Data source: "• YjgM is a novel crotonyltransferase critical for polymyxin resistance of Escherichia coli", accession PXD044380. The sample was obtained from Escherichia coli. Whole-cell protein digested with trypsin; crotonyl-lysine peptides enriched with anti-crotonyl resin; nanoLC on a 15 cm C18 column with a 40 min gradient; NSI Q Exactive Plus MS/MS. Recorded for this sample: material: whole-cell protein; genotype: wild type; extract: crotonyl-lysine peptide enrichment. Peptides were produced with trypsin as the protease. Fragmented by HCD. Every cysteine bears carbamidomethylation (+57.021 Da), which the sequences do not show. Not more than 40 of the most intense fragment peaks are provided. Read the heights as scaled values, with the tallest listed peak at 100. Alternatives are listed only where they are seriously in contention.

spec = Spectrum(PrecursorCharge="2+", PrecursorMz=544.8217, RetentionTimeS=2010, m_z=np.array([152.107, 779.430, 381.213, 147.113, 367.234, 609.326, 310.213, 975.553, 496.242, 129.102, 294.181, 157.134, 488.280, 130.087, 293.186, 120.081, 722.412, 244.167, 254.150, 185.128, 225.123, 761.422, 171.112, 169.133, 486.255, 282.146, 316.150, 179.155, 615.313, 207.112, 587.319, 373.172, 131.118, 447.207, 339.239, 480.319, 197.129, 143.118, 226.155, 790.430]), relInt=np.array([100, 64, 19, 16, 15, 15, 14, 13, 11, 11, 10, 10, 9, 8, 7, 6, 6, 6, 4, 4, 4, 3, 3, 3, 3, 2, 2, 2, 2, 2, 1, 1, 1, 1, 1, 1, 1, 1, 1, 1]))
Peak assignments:
m/z 147.113: y1 +K
m/z 294.181: y2 +F
m/z 381.213: y3 +S
m/z 496.242: y4 +D
m/z 609.326: y5 +L
m/z 722.412: y6 +I
m/z 779.430: y7 +G
m/z 975.553: y8 +K[Crotonyl]
m/z 488.280: y8^2
m/z 310.213: b2 +LK[Crotonyl]
m/z 367.234: b3 +G
m/z 480.319: b4 +I
m/z 129.102: y1-18
m/z 130.087: y1-17
m/z 761.422: y7-18
m/z 293.186: b2-17
m/z 339.239: a3
m/z 143.118: internal GI-28
m/z 171.112: internal GI
m/z 226.155: internal K[Crotonyl]G-28
m/z 254.150: internal K[Crotonyl]G
m/z 316.150: internal LDS
m/z 120.081: imm(F)
Candidates:
* LK[Crotonyl]GILDSFK (near certain, 99%)
Mods: crotonylation on K2
Chemical formula: C52H85N11O14
Theoretical neutral mass: 1087.6277 Da
Precursor error: +1.0 ppm
Explained intensity: 62%
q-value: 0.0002
Taxon: Escherichia coli
Order not shown by the fragments: none